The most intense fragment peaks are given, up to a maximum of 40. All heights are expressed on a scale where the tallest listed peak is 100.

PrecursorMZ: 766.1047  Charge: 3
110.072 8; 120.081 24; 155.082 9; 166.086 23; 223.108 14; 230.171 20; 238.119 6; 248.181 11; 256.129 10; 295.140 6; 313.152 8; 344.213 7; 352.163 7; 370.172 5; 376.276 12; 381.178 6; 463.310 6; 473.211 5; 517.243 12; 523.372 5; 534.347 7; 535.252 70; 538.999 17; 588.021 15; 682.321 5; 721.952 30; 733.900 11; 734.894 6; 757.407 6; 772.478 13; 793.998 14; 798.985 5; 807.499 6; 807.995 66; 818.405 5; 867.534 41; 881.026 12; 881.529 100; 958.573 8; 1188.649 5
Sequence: [TMT6plex]-TK[TMT6plex]K[TMT6plex]PGAGDTAFPGTGGF, high
Modified residues: a TMT 6/10/11-plex tag on the N-terminus, a TMT 6/10/11-plex tag on K2 and a TMT 6/10/11-plex tag on K3 | Theoretical neutral mass: 2295.2832 Da | Precursor error: +4.0 ppm | Matched intensity: 68% | Backbone bonds with an ion: 8 of 16 | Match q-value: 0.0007 | Source protein: RNA-binding protein 14 (Rbm14, M0R9Q1) | Protein positions: 165-181 | Species: Rattus norvegicus | Observed mass: 2295.292 Da | Specificity: one end was not made by the enzyme | Order taken from the database: T1-K3, P4-D8, P12-G13, T14-G15
Peaks accounted for:
mz,ion
120.081,immonium F
155.082,PG internal
166.086,y1
223.108,y2
230.171,tag ion
238.119,PGT-18 internal
256.129,PGT internal
313.152,PGTG internal
370.172,PGTGG internal
381.178,y4
517.243,y6-18
523.372,b3^2
535.252,y6
682.321,y7
721.952,b8^2
772.478,b9^2
798.985,b10-18^2
807.995,b10^2
881.529,b11^2
958.573,b13^2

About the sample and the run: The sample comes from Rattus norvegicus. Sample details: material: adenohypophysis; multiplexed conditions: negative control and GnRH (gonadorelin) treated. enzyme=trypsin. Spectra were recorded on Q Exactive HF using HCD fragmentation.